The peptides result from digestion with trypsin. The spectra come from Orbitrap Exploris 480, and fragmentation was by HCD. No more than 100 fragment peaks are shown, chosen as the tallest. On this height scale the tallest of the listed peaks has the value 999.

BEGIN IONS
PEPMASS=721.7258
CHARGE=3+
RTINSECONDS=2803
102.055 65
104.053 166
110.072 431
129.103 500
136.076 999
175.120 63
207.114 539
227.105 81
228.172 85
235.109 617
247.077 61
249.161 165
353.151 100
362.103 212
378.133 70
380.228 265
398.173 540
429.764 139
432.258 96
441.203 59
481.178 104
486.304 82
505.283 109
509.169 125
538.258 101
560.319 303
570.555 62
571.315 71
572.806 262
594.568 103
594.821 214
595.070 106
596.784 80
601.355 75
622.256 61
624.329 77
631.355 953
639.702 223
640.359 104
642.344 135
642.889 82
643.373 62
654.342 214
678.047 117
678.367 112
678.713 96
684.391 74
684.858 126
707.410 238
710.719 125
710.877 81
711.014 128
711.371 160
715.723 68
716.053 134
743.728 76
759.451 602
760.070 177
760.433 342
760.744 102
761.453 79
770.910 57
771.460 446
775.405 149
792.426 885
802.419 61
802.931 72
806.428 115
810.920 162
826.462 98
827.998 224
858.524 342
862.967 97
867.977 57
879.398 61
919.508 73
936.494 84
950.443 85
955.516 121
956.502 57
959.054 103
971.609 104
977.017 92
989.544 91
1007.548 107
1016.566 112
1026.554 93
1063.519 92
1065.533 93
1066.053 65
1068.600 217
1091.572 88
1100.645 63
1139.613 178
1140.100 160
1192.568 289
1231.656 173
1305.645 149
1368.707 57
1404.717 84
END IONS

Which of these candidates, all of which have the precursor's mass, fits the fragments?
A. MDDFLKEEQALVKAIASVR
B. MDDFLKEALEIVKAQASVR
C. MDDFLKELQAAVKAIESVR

B
Number of matched b and y ions: 13 for A, 29 for B and 12 for C.

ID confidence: 0.99
Marked peaks:
  175.120 y1
  432.258 y4
  560.319 y5
  631.355 y6
  759.451 y7
  380.228 y7^2+
  858.524 y8
  429.764 y8^2+
  971.609 y9
  486.304 y9^2+
  1100.645 y10
  642.889 y12^2+
  707.410 y13^2+
  771.460 y14^2+
  827.998 y15^2+
  601.355 y16^3+
  959.054 y17^2+
  639.702 y17^3+
  1016.566 y18^2+
  678.047 y18^3+
  247.077 b2
  362.103 b3
  509.169 b4
  622.256 b5
  879.398 b7
  950.443 b8
  1063.519 b9
  1192.568 b10
  596.784 b10^2+
  1305.645 b11
  1404.717 b12
  802.419 b14^2+
  1007.548 y18-H2O^2+
  936.494 b17-H2O^2+
  481.178 a4
  715.723 parent-H2O^3+
  716.053 parent-NH3^3+
  378.133 internal DDF
  102.055 immonium E
  104.053 immonium M
Further peaks fit a co-eluting peptide: AYYLPPEVDLIATAHYLEALHMQVK (4+, m/z 722.13): b2 235.109, b3 398.173, y4 505.283, y5 642.344, y7 826.462, y9 1068.600, y10 1231.656